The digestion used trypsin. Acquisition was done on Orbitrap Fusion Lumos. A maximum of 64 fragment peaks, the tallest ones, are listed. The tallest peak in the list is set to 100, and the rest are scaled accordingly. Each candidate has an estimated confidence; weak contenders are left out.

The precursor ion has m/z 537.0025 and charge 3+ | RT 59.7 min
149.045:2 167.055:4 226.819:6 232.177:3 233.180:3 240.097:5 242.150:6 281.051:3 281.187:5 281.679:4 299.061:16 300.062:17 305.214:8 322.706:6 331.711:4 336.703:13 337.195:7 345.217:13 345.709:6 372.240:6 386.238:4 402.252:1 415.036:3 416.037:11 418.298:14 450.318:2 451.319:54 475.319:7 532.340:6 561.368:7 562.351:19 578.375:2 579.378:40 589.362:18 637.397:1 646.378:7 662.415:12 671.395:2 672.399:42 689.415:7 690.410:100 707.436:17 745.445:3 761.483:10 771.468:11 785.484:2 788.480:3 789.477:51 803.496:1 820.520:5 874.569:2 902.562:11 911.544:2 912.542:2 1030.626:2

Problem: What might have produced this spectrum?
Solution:
1. (tmtpro)-LGGGTVLQQK(tmtpro) | 99%

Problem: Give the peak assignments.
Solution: 451.319: y1; 579.378: y2; 707.436: y3; 820.520: y4; 418.298: b1; 475.319: b2; 532.340: b3; 589.362: b4; 690.410: b5; 789.477: b6; 902.562: b7; 1030.626: b8; 561.368: y2-H2O; 562.351: y2-NH3; 281.679: y2-NH3++; 345.709: y3-NH3++; 803.496: y4-NH3; 402.252: y4-NH3++; 672.399: b5-H2O; 771.468: b6-H2O; 662.415: a5; 761.483: a6; 874.569: a7; 242.150: internal-LQ; 305.214: cleaved tag

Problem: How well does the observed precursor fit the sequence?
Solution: The theoretical m/z is 537.0025, which gives an error of +0.1 ppm.

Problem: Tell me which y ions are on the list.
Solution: y1, y2, y3 and y4.

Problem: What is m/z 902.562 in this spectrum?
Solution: m/z 902.562 is due to b7, that is, the first 7 residues (LGGGTVL), charge 1+.